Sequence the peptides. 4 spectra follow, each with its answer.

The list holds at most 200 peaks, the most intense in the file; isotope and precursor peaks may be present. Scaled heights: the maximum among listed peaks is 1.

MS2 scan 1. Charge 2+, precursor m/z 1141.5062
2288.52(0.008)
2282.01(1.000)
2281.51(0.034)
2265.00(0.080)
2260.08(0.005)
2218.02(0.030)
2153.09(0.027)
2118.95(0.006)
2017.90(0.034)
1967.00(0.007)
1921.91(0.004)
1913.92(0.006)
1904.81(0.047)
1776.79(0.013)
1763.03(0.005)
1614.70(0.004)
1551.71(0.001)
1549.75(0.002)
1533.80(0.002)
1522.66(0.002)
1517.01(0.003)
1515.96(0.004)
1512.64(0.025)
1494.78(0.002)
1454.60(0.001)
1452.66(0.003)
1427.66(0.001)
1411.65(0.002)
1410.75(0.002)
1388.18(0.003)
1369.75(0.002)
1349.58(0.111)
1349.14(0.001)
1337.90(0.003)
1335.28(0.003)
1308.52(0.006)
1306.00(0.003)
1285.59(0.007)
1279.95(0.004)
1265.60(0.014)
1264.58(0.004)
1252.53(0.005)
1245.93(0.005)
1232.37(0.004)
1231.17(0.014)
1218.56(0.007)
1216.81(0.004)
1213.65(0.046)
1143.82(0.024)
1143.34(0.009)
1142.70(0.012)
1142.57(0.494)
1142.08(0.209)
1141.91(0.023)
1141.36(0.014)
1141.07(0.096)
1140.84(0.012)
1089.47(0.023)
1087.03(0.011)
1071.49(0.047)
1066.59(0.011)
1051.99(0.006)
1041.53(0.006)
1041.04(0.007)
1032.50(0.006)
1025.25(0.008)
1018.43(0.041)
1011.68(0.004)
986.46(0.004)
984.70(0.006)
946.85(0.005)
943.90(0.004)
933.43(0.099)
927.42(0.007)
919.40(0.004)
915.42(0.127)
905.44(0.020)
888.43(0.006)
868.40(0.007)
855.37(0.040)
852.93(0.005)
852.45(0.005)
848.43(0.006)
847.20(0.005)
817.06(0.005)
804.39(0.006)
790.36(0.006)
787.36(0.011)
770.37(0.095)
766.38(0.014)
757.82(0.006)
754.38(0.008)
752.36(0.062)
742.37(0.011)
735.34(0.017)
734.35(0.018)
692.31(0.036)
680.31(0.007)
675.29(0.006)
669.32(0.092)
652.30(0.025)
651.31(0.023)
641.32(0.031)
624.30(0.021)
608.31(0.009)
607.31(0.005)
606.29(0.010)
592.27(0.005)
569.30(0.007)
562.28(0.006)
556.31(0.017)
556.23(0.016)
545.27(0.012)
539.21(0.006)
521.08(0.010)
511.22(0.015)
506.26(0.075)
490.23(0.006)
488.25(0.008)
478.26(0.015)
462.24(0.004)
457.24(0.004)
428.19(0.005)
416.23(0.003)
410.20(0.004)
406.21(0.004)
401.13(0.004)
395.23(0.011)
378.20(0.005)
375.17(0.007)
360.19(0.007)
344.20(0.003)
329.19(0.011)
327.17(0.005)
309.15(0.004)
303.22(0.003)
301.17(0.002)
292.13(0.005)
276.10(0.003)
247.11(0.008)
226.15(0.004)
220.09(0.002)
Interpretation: YTLQYTYPYAYYM[Oxidation]ESGPR [firm, 99%]
Interpreted peaks:
* 329.19 = y3
* 416.23 = y4
* 545.27 = y5
* 692.31 = y6
* 855.37 = y7
* 1018.43 = y8
* 1089.47 = y9
* 1252.53 = y10
* 1349.58 = y11
* 675.29 = y11++
* 1512.64 = y12
* 1904.81 = y15
* 2017.90 = y16
* 2118.95 = y17
* 378.20 = b3
* 506.26 = b4
* 669.32 = b5
* 770.37 = b6
* 933.43 = b7
* 1264.58 = b10
* 1285.59 = y11-CH4SO
* 943.90 = y15-H2O++
* 247.11 = b2-H2O
* 360.19 = b3-H2O
* 488.25 = b4-H2O
* 651.31 = b5-H2O
* 652.30 = b5-NH3
* 752.36 = b6-H2O
* 915.42 = b7-H2O
* 478.26 = a4
* 641.32 = a5
* 742.37 = a6
* 905.44 = a7
* 2282.01 = precursor

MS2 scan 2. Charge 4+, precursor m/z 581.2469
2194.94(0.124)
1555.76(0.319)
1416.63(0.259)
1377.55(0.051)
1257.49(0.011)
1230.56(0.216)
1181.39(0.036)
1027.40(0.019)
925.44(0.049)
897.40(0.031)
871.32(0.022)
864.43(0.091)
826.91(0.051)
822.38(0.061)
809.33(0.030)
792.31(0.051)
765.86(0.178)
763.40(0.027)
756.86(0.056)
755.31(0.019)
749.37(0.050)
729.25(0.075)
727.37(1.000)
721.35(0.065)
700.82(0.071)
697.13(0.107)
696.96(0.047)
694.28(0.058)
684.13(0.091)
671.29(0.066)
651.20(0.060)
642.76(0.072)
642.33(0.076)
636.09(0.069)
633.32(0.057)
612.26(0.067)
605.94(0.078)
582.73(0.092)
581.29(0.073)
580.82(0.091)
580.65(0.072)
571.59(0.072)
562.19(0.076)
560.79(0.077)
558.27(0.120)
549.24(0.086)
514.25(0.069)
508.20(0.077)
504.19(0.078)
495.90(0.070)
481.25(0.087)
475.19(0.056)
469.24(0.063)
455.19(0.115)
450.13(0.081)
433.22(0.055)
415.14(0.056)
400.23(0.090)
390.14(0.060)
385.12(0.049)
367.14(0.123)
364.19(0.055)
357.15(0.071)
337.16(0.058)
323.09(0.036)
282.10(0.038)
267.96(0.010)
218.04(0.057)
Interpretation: M[Oxidation]M[Oxidation]SHC[Carbamidomethyl]NLWDNHHPETPQR [good, 90%]
Interpreted peaks:
* 400.23 = y3
* 727.37 = y6
* 364.19 = y6++
* 864.43 = y7
* 558.27 = y9++
* 1230.56 = y10
* 1416.63 = y11
* 822.38 = y13++
* 756.86 = y12-NH3++
* 367.14 = internal DNH
* 504.19 = internal DNHH

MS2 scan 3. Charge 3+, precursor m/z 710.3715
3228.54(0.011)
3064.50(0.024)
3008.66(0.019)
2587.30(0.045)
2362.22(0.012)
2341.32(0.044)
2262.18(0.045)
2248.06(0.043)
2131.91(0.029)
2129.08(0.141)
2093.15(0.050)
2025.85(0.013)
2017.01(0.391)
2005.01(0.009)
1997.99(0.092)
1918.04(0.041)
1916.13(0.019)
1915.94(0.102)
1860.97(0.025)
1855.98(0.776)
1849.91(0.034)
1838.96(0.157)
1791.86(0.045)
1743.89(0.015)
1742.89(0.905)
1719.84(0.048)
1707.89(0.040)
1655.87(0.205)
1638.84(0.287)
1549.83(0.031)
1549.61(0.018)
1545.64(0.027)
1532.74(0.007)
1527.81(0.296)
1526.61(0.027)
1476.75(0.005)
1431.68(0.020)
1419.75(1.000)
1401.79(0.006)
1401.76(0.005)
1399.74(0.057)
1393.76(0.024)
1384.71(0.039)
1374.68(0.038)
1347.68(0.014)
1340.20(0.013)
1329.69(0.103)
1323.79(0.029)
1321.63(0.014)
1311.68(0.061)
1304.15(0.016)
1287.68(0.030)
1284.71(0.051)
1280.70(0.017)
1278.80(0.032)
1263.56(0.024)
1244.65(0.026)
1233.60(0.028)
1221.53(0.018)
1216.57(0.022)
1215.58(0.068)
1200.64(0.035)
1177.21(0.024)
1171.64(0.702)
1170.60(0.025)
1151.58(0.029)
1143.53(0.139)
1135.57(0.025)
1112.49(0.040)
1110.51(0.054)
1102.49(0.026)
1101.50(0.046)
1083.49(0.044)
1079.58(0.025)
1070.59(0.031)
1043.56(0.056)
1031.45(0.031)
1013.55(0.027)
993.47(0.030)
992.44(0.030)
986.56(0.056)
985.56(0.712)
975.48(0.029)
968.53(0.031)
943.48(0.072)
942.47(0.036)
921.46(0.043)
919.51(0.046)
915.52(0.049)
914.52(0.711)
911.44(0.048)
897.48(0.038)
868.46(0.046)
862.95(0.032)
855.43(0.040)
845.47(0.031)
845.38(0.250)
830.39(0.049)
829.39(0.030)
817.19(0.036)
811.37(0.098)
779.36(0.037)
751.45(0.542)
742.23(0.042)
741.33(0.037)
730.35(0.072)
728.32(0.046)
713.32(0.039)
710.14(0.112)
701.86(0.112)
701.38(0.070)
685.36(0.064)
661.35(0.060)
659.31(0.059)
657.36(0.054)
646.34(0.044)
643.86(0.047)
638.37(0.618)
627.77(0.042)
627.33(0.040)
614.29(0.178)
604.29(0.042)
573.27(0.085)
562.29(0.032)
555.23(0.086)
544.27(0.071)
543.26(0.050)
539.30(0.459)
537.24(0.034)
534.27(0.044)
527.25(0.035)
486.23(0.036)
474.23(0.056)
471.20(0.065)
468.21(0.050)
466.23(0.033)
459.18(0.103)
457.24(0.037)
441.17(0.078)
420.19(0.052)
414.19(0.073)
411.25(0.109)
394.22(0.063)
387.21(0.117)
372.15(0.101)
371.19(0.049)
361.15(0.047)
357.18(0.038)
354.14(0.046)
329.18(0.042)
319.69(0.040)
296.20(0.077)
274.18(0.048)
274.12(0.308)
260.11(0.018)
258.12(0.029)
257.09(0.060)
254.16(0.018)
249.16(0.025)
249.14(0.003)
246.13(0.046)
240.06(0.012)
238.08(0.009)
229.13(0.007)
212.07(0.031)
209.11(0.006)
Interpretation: LC[Carbamidomethyl]LSQGADIWAYIVQHVR [firm, 99%]
Interpreted peaks:
* 274.18 = y2
* 411.25 = y3
* 539.30 = y4
* 638.37 = y5
* 319.69 = y5++
* 751.45 = y6
* 914.52 = y7
* 985.56 = y8
* 1171.64 = y9
* 1284.71 = y10
* 1399.74 = y11
* 1527.81 = y13
* 1655.87 = y14
* 1742.89 = y15
* 1855.98 = y16
* 274.12 = b2
* 387.21 = b3
* 474.23 = b4
* 659.31 = b6
* 730.35 = b7
* 845.38 = b8
* 1215.58 = b11
* 394.22 = y3-NH3
* 968.53 = y8-NH3
* 1638.84 = y14-NH3
* 862.95 = y15-H2O++
* 1838.96 = y16-NH3
* 1997.99 = y17-H2O
* 713.32 = b7-NH3
* 246.13 = a2
* 258.12 = internal WA
* 329.18 = internal LSQ
* 357.18 = internal GADI
* 361.15 = internal C[Carbamidomethyl]LS
* 372.15 = internal QGAD
* 486.23 = internal ADIW
* 534.27 = internal IWAY
* 915.52 = y7 M+1
* 986.56 = y8 M+1
* 1743.89 = y15 M+1

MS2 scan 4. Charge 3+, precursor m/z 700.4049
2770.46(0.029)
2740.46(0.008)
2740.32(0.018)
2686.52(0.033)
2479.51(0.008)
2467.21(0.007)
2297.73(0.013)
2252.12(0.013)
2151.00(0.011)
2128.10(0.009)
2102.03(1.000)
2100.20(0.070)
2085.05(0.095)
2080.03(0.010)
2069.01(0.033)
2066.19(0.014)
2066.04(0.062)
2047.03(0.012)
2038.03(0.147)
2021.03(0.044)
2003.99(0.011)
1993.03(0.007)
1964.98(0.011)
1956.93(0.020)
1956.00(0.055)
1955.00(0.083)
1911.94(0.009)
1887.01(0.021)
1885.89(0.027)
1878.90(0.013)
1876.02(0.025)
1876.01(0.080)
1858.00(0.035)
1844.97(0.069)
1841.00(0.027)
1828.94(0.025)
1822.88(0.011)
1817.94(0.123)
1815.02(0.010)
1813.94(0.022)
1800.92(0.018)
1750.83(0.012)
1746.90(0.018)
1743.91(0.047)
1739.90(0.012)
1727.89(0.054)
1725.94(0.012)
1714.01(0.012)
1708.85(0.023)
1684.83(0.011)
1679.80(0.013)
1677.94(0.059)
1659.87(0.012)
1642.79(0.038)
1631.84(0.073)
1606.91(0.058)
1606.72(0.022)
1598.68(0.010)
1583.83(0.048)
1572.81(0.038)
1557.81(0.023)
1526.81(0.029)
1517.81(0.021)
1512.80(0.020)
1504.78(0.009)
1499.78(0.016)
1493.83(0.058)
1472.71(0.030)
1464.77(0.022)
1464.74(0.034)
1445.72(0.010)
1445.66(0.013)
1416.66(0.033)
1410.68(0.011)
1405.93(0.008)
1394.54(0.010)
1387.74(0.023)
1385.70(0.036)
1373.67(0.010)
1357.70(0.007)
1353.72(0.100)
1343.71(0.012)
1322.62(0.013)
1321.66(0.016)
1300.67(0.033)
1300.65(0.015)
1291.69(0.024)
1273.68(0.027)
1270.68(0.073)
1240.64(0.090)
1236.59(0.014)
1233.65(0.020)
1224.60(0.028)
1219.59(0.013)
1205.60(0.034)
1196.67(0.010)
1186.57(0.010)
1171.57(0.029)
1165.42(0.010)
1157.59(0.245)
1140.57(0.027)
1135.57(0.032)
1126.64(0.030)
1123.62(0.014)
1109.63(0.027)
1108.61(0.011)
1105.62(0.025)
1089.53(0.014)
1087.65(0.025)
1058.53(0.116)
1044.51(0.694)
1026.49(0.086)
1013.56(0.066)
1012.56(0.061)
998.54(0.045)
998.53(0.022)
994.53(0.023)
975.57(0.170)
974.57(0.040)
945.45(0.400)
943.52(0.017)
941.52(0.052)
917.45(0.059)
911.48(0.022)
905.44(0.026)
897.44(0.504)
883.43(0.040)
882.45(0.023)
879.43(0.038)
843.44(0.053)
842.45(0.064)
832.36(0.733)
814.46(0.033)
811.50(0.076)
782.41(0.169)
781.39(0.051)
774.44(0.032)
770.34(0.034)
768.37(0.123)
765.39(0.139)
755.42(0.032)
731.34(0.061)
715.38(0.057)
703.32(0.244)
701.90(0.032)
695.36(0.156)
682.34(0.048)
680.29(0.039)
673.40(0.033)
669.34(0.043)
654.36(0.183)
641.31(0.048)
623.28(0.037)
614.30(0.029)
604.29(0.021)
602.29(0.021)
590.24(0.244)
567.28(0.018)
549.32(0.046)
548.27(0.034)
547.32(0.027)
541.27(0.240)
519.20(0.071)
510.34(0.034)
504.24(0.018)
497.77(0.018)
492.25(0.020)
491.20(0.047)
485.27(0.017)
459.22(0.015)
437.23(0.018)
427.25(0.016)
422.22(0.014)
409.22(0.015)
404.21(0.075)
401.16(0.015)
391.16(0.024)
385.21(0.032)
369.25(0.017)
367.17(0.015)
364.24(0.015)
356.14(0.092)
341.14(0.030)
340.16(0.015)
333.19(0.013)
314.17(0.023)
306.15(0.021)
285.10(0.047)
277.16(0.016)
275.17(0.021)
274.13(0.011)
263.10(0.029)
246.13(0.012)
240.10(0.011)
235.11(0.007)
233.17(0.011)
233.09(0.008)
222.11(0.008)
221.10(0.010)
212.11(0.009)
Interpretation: KKQEWIQAIYSTIHLLK [good, 90%]
Interpreted peaks:
* 510.34 = y4
* 811.50 = y7
* 974.57 = y8
* 1087.65 = y9
* 941.52 = b7
* 1012.56 = b8
* 497.77 = b8-H2O++
* 1108.61 = b9-NH3
* 1013.56 = b8 M+1

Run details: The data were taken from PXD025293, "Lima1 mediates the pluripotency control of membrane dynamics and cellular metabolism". The sample was prepared from Mus musculus. The proteins were cleaved with trypsin. Measurements were performed with timsTOF Pro as the instrument. Where isotope peaks gave a fragment's charge, it was converted to its singly charged m/z.